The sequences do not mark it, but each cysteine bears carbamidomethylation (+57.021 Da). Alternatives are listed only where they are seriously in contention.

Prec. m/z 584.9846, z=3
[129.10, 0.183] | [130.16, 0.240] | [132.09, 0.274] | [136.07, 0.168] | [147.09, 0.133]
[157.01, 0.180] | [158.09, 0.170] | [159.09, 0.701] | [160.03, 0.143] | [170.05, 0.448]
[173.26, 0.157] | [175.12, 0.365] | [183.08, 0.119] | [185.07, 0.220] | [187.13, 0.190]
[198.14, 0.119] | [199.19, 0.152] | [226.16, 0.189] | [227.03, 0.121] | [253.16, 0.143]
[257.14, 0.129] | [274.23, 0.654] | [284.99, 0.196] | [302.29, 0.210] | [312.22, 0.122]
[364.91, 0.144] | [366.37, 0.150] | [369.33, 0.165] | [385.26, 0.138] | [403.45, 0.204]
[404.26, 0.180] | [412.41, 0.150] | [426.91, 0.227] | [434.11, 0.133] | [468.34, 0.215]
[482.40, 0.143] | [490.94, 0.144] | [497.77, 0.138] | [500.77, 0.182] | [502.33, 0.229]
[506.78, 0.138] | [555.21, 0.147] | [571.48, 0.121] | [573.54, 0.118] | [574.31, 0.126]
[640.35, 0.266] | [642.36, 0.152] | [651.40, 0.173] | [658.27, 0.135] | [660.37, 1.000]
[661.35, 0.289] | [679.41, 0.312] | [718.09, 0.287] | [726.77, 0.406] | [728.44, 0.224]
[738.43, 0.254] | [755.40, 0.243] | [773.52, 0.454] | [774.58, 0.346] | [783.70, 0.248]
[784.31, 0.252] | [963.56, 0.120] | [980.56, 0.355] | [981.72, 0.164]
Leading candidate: WDIRPSPQLGTVEVR - confident
Mods: none
Elemental formula: C78H125N23O23
Theoretical neutral mass: 1751.9319 Da
Precursor error: +0.1 ppm
Matched intensity: 47%
Cleavages seen: 10 of 14
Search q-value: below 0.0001
Protein match: Putative glutamate--cysteine ligase 2-1 (MSMEG_0836, A0QQQ2)
Residues: 228-242
Protein's organism: Mycolicibacterium smegmatis
Marked peaks: immonium W (159.09), y1 (175.12), y2 (274.23), y5^2 or b2 (302.29), y3-H2O (385.26), b7^2 (426.91), b8^2 or y9-H2O^2 (490.94), y4 (502.33), b4 (571.48), a5 (640.35), y6-H2O (642.36), b5-NH3 (651.40), y6 (660.37), y6 M+1 (661.35), y13^2 (726.77), b6-NH3 (738.43), b6 (755.40), y7 (773.52), y14^2 (784.31), b8 (980.56), b8 M+1 (981.72)

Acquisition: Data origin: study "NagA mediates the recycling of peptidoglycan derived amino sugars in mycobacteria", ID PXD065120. organism=Mycolicibacterium smegmatis. Conditions of this sample: material: whole cells; medium: Middlebrook 7H9; time: mid-exponential phase (OD600 0.8); genotype: nagA deletion mutant. The digestion used trypsin. These spectra were measured on Orbitrap Fusion. Expect fragment mass errors of up to 0.5 m/z.